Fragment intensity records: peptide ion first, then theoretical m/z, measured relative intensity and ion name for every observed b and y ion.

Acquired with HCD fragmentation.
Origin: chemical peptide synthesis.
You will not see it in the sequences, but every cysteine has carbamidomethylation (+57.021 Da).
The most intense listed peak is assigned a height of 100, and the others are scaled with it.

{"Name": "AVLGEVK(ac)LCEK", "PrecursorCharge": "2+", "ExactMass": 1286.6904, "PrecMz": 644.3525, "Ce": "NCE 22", "mz_array": [147.113, 171.113, 276.155, 284.197, 341.218, 436.186, 470.261, 474.247, 502.758, 549.270, 559.300, 569.329, 608.834, 719.376, 739.435, 818.444, 852.519, 947.487, 1004.508, 1012.550, 1117.592, 1141.592], "intensity_array": [3, 24, 3, 14, 5, 11, 8, 1, 3, 13, 100, 9, 3, 18, 6, 15, 5, 7, 36, 2, 18, 2], "assignment": ["y1", "b2", "y2", "b3", "b4", "y3", "b5", "y7^2", "y8^2", "y4", "y9^2", "b6", "y10^2", "y5", "b7", "y6", "b8", "y7", "y8", "b9", "y9", "b10"]}

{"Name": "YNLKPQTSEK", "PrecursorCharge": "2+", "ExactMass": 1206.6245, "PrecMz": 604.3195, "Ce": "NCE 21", "mz_array": [147.113, 276.155, 278.114, 363.187, 391.198, 464.235, 465.766, 519.293, 522.788, 689.346, 817.441, 845.452, 930.525, 1061.526], "intensity_array": [11, 2, 45, 4, 35, 4, 16, 8, 14, 100, 24, 2, 19, 11], "assignment": ["y1", "y2", "b2", "y3", "b3", "y4", "y8^2", "b4", "y9^2", "y6", "y7", "b7", "y8", "b9"]}

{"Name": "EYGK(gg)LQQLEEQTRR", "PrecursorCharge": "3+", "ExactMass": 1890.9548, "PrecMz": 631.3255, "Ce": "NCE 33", "mz_array": [175.119, 345.188, 409.709, 466.251, 530.281, 560.326, 594.310, 650.852, 771.921, 800.432, 881.963], "intensity_array": [7, 3, 4, 9, 11, 2, 45, 100, 21, 75, 6], "assignment": ["y1", "y5^2", "y6^2", "y7^2", "y8^2", "y4", "y9^2", "y10^2", "y11^2", "y12^2", "y13^2"]}

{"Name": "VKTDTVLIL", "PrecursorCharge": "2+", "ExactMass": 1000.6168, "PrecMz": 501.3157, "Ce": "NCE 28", "mz_array": [132.102, 228.171, 245.186, 322.684, 358.270, 379.226, 435.768, 444.245, 545.293, 644.361, 757.445, 870.529], "intensity_array": [30, 3, 25, 2, 1, 6, 2, 2, 5, 31, 100, 29], "assignment": ["y1", "b2", "y2", "b6^2", "y3", "b7^2", "b8^2", "b4", "b5", "b6", "b7", "b8"]}

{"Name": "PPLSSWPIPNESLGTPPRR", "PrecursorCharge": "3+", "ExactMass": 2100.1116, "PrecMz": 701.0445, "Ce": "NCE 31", "mz_array": [175.119, 195.113, 263.166, 308.197, 395.229, 442.259, 525.326, 612.328, 668.340, 668.870, 683.395, 717.397, 810.436, 853.952, 878.477, 897.468, 954.010, 964.007, 1002.537, 1223.649], "intensity_array": [15, 4, 4, 8, 8, 8, 8, 31, 12, 8, 8, 100, 27, 19, 19, 62, 35, 4, 46, 4], "assignment": ["y1", "b2", "y4^2", "b3", "b4", "y8^2", "y4", "y11^2", "b6", "y12^2", "y6", "y13^2", "y14^2", "y15^2", "b8", "y16^2", "y17^2", "b18^2", "y18^2", "y11"]}

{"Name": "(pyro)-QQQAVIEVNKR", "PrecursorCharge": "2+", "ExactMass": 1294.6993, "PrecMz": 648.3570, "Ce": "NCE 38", "mz_array": [175.119, 240.098, 303.214, 368.156, 379.730, 417.257, 429.264, 439.194, 464.782, 516.325, 538.262, 645.368, 758.452, 857.520, 928.557, 1056.616], "intensity_array": [20, 33, 4, 100, 4, 9, 2, 40, 1, 20, 4, 30, 53, 25, 15, 3], "assignment": ["y1", "b2", "y2", "b3", "y6^2", "y3", "y7^2", "b4", "y8^2", "y4", "b5", "y5", "y6", "y7", "y8", "y9"]}